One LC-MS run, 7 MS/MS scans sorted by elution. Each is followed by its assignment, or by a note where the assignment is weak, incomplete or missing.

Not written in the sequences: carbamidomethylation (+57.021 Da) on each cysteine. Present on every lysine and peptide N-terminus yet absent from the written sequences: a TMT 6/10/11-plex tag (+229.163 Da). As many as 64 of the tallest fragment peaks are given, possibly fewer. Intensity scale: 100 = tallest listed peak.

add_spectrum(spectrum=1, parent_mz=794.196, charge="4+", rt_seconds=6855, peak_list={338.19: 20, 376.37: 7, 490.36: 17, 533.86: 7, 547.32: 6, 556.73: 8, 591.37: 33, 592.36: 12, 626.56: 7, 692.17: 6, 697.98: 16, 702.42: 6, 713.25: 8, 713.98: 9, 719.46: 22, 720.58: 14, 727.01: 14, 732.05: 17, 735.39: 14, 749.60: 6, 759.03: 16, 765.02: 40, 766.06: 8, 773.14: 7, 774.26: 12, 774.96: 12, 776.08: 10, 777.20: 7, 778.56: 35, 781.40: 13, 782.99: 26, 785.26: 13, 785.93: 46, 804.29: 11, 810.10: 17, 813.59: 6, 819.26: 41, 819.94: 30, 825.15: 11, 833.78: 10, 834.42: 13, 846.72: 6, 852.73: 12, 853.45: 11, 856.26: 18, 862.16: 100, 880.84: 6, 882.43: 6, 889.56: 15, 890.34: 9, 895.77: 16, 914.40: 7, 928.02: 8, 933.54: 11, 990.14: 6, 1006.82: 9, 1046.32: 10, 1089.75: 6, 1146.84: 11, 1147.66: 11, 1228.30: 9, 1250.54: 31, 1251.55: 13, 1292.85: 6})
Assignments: 376.37 y1, 490.36 y2, 591.37 y3, 533.86 b7++, 834.42 b10++, 626.56 b12+++, 1046.32 b14++, 1089.75 b15++, 727.01 b15+++, 1146.84 b16++, 765.02 b16+++, 862.16 b18+++, 895.77 b19+++, 825.15 b10-H2O++, 719.46 y4 or b4, 819.26 b17+++ or y17+++, 933.54 y12++ or b20+++, 1228.30 y17++ or b17++, 592.36 y3 isotope
First choice: VFQS[+27.9949]LPHENKPLTLSNYQTNK - toss-up, 45%; alternatively VFQSLPHENKPLT[+27.9949]LSNYQTNK - long shot, 20%; alternatively VFQSLPHENKPLTLS[+27.9949]NYQTNK - long shot, 10%; alternatively something else - long shot, 25%
The doubt is over which residue is modified.

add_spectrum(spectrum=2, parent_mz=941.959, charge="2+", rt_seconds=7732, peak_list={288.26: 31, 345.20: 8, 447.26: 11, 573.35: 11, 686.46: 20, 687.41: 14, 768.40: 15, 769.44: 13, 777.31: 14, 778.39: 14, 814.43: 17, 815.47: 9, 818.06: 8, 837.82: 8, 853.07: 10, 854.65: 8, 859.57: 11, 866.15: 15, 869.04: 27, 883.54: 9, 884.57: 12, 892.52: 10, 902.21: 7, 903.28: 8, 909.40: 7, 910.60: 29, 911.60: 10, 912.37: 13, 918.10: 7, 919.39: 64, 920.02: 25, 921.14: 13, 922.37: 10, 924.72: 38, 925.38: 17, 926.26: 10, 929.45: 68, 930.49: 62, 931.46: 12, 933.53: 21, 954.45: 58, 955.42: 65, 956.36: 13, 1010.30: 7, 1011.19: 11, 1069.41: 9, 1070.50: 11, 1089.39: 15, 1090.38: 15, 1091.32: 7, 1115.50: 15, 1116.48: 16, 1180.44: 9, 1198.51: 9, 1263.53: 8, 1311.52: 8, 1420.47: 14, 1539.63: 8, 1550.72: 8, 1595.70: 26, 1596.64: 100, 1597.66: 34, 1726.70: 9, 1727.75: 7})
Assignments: 288.26 y2, 768.40 y6, 954.45 y8, 1069.41 y9, 345.20 b1, 573.35 b3, 686.46 b4, 814.43 b5, 929.45 b6, 1115.50 b8, 1595.70 b12, 1180.44 y10-NH3, 912.37 b6-NH3, 815.47 b5 isotope
First choice: DS[+27.9949]LLQDGEFSMDLR - very likely, 85%; alternatively something else - long shot, 15%
Mods: formylation on S2
Elemental formula: C77[13C]4H128N19[15N]O29S
Calculated monoisotopic mass: 1881.8981 Da
Cleavages seen: 7 of 13

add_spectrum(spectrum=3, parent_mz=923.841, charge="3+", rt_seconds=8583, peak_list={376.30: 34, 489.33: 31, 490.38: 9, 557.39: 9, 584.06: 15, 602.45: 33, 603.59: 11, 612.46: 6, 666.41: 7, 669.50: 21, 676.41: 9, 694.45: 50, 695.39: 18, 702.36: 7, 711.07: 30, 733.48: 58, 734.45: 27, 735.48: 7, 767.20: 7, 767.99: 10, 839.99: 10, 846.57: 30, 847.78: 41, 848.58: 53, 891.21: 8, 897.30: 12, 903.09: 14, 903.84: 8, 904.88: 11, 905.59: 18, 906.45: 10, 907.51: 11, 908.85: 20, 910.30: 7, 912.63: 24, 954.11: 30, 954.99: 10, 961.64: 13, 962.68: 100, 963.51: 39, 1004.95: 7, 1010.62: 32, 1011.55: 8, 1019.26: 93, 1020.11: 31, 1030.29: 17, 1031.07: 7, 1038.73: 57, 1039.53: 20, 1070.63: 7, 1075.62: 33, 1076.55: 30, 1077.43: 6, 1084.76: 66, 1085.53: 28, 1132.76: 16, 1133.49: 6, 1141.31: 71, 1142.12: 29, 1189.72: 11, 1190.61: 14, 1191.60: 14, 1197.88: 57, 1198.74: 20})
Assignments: 376.30 y1, 489.33 y2, 602.45 y3, 733.48 y4, 846.57 y5, 961.64 y6, 1075.62 y7, 1190.61 y8, 1038.73 y16++, 557.39 b3, 694.45 b4, 905.59 b6, 584.06 b8++, 612.46 b9++, 669.50 b10++, 847.78 b13++, 904.88 b14++, 962.68 b15++, 1019.26 b16++, 1084.76 b17++, 1141.31 b18++, 1197.88 b19++, 676.41 b4-H2O, 666.41 a4, 490.38 y2 isotope, 603.59 y3 isotope, 695.39 b4 isotope, 734.45 y4 isotope, 906.45 b6 isotope
First choice: IITHPNFNGNT[+27.9949]LDNDIMLIK - very likely, 85%; alternatively something else - long shot, 15%
Mods: formylation on T11
Elemental formula: C118[13C]8H203N29[15N]2O36S
Calculated monoisotopic mass: 2768.4937 Da
Cleavages seen: 14 of 19

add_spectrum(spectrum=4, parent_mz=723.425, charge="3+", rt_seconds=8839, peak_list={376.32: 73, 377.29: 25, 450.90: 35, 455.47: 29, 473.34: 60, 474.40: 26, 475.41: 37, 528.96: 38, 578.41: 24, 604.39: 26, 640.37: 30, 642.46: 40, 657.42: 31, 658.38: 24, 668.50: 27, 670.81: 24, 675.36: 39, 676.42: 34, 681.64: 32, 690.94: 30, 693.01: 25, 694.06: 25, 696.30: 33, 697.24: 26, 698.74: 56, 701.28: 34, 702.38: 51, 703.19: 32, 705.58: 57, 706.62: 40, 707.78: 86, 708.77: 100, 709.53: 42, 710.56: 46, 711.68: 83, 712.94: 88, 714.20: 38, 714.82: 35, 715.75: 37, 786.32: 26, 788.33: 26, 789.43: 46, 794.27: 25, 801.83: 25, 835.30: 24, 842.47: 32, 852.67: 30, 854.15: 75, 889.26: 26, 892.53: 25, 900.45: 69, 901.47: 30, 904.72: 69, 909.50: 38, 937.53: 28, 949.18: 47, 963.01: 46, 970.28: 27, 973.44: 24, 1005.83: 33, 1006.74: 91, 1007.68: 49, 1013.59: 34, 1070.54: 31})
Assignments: 852.67 y7, 909.50 y8, 455.47 y8++, 528.96 y9++, 578.41 y10++, 854.15 y16++, 904.72 y17++, 900.45 b7, 1013.59 b8, 707.78 b12++, 949.18 b16++, 892.53 y8-NH3, 901.47 b7 isotope
First choice: MTPGNLGIVFGPTLLRPR - very likely, 85%; alternatively something else - long shot, 15%
Mods: only the fixed ones
Elemental formula: C96[13C]4H167N26[15N]O24S
Calculated monoisotopic mass: 2167.2503 Da
Cleavages seen: 9 of 17

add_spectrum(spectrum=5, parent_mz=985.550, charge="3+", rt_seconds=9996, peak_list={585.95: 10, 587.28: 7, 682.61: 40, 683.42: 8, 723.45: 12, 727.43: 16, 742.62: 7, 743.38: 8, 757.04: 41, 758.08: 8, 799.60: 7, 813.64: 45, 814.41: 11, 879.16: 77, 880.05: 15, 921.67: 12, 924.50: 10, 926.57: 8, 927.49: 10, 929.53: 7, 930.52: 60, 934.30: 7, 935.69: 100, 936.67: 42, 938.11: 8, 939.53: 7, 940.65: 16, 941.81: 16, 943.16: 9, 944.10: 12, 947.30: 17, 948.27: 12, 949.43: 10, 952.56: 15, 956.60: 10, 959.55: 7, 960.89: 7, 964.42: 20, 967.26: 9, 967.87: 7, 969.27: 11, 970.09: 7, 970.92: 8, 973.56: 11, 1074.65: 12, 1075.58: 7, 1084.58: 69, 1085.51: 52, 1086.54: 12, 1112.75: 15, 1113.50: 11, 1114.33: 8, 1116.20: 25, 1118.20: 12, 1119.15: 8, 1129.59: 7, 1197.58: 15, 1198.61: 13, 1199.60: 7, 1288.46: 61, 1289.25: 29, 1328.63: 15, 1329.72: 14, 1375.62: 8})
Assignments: 727.43 y4, 1084.58 y7, 1197.58 y8, 1328.63 y9, 940.65 y14++, 969.27 y15++, 742.62 b6, 930.52 b8, 1074.65 b10, 1375.62 b13, 757.04 b14++, 813.64 b15++, 879.16 b16++, 935.69 b17++, 926.57 b17-H2O++, 1075.58 b10 isotope, 1085.51 y7 isotope, 1198.61 y8 isotope, 1329.72 y9 isotope
First choice: GGALLTSTSGPGFHLMLPFITSYK with an M+1 precursor - very likely, 90%
Mods: only the fixed ones
Elemental formula: C132[13C]8H219N29[15N]2O36S
Calculated monoisotopic mass: 2952.6189 Da
Cleavages seen: 10 of 23

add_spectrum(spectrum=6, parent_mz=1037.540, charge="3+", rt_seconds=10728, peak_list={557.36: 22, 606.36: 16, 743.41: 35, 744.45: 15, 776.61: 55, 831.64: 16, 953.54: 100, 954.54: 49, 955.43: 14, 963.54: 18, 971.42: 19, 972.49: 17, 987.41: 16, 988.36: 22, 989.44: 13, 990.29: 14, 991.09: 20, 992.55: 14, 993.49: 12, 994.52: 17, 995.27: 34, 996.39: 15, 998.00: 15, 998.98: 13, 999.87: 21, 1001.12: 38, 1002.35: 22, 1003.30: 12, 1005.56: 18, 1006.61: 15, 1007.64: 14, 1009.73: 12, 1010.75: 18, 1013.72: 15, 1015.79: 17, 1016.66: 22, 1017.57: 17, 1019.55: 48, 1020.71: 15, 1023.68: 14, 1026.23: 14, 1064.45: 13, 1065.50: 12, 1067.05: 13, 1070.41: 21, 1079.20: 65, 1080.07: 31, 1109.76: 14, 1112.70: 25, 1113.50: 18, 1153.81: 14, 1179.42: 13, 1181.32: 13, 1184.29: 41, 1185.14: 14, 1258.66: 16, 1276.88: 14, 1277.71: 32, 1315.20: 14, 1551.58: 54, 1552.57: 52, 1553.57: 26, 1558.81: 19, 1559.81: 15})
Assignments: 963.54 y7, 1064.45 y8, 1179.42 y9, 1551.58 y12, 776.61 y12++, 1079.20 y18++, 1184.29 y20++, 557.36 b3, 743.41 b4, 953.54 b6, 1558.81 b12, 1023.68 b16++, 744.45 b4 isotope, 954.54 b6 isotope, 1552.57 y12 isotope, 1559.81 b12 isotope
First choice: DLVWPLPPAVLQPFQDTCHALFCR with an M+1 precursor - very likely, 90%
Mods: only the fixed ones
Elemental formula: C141[13C]4H218N35[15N]O36S2
Calculated monoisotopic mass: 3108.5880 Da
Cleavages seen: 7 of 23

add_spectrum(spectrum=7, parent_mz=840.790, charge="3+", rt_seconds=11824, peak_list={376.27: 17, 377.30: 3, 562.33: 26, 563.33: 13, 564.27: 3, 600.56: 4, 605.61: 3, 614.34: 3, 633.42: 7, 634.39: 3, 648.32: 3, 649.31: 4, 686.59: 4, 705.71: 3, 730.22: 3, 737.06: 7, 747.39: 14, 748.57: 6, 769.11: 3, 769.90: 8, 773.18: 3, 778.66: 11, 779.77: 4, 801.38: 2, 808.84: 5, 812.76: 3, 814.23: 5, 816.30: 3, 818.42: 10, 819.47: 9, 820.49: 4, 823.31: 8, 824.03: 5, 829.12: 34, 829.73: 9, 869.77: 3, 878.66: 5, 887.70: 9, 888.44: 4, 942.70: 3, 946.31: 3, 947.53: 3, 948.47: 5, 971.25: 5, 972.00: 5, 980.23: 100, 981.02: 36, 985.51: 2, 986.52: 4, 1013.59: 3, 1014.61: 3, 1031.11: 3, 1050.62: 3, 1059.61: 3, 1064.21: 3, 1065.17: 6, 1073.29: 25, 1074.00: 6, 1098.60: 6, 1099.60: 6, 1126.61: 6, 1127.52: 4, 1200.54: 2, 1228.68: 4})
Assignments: 376.27 y1, 562.33 y2, 633.42 y3, 747.39 y4, 818.42 y5, 947.53 y6, 985.51 b6, 1098.60 b7, 887.70 b14++, 980.23 b16++, 1073.29 b17++, 801.38 y5-NH3, 778.66 b12-H2O++, 377.30 y1 isotope, 634.39 y3 isotope, 748.57 y4 isotope
First choice: INTQWLLT[+27.9949]SGTTEANAWK - long shot, 10%; alternatively INT[+27.9949]QWLLTSGTTEANAWK - long shot, 10%; alternatively INTQWLLTS[+27.9949]GTTEANAWK - long shot, 10%; alternatively INTQWLLTSGT[+27.9949]TEANAWK - long shot, 5%; alternatively something else - likely, 65%
The doubt is over which residue is modified.

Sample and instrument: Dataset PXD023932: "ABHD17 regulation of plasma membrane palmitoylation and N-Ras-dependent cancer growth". organism=Homo sapiens. OCI-AML3 cells treated with inhibitors and metabolically labelled with 17-octadecynoic acid (17-ODYA); click-chemistry enrichment of palmitoylated proteins, digestion, likely isobaric multiplexing; Orbitrap Fusion/Fusion Lumos LC-MS/MS. Sample conditions: strain: OCI-AML3; material: cells. Proteins were subjected to digestion with trypsin. MS2 fragmentation method: CID. Fragments were measured at unit resolution, so match them within 0.5 m/z.